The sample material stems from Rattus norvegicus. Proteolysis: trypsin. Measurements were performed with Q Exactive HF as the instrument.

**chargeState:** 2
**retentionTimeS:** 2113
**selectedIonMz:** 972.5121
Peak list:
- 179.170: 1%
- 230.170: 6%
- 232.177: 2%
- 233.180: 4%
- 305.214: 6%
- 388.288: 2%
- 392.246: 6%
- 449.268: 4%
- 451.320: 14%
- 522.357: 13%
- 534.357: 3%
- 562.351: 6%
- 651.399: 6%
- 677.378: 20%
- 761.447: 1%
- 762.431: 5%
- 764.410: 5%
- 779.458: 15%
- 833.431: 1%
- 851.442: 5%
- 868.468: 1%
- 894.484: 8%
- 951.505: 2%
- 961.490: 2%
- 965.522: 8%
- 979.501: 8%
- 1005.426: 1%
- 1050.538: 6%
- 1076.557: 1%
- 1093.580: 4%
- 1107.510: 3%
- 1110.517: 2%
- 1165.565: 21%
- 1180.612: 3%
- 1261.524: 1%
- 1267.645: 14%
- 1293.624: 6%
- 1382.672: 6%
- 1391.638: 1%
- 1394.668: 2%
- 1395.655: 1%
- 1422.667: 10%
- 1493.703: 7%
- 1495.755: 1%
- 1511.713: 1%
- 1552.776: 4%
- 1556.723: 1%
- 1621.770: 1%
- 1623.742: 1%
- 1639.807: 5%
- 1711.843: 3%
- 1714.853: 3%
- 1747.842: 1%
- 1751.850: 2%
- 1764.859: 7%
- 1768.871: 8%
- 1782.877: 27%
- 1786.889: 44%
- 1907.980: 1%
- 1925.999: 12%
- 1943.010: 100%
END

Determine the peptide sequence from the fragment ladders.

Converting the precursor at m/z 972.5121 (2+) to neutral mass gives 1943.010 Da.

The y-ion series, read from the C-terminus, with a start of 19.018 (water plus a proton):
y1 451.320: +432.302 = K(+304.21)
y2 522.357: +71.037 = A
y3 651.399: +129.042 = E
y4 779.458: +128.059 = Q
y5 894.484: +115.026 = D
y6 965.522: +71.038 = A
y7 1093.580: +128.058 = Q
y8 1180.612: +87.032 = S
y9 1267.645: +87.033 = S
y10 1382.672: +115.027 = D
y11 1495.755: +113.083 = L/I
y12 1552.776: +57.021 = G
Delta (MH+ - last y): 391.24 = S with the terminal +304.21

b ladder from the N-terminus, baseline proton = 1.007:
b1 392.246: +391.239 = S with the terminal +304.21
b2 449.268: +57.022 = G
b3 562.351: +113.083 = L/I
b4 677.378: +115.027 = D
b5 764.410: +87.032 = S
b6 851.442: +87.032 = S
b7 979.501: +128.059 = Q
b8 1050.538: +71.037 = A
b9 1165.565: +115.027 = D
b10 1293.624: +128.059 = Q
b11 1422.667: +129.043 = E
b12 1493.703: +71.036 = A
Going from the last b ion to the whole peptide (MH+ minus water): 432.30 = K(+304.21)

The matching sequence is [TMTpro]-SGIDSSQADQEAK[TMTpro], which has a calculated mass of 1943.009 Da. The mass differences alone cannot distinguish L from I.

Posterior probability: 99%
Marked peaks: 1165.565 [b9]; 677.378 [b4]; 779.458 [y4]; 451.320 [y1]; 1267.645 [y9]; 522.357 [y2]; 1422.667 [b11]; 979.501 [b7]; 965.522 [y6]; 894.484 [y5]; 1493.703 [b12]; 562.351 [b3]; 1050.538 [b8]; 651.399 [y3]; 392.246 [b1]; 1293.624 [b10]; 1382.672 [y10]; 305.214 [intact tag]; 764.410 [b5]; 851.442 [b6]; 762.431 [y4-NH3]; 449.268 [b2]; 1552.776 [y12]; 1093.580 [y7]; 534.357 [a3]; 1180.612 [y8]; 961.490 [b7-H2O]; 951.505 [a7]; 1394.668 [a11]; 761.447 [y4-H2O]; 833.431 [b6-H2O]; 1076.557 [y7-NH3]; 1495.755 [y11]